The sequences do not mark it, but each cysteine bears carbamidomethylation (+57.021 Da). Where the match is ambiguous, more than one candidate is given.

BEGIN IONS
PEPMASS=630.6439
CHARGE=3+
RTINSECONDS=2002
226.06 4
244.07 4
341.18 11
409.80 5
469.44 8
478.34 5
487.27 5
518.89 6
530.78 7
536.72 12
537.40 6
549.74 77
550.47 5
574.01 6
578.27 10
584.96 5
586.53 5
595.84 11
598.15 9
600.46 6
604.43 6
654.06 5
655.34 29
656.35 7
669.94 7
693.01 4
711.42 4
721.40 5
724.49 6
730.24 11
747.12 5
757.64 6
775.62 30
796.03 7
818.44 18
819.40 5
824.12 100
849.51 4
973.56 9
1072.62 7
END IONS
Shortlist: not identified

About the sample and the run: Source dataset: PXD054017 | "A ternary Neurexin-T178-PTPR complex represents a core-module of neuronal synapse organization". The study covers Mus musculus and Rattus norvegicus. Conditions of this sample: material: brain membrane fraction; treatment: affinity purification with anti-RTN4R; method: Orbitrap Elite, CID top10. Protease used: trypsin. Expect fragment mass errors of up to 0.5 m/z.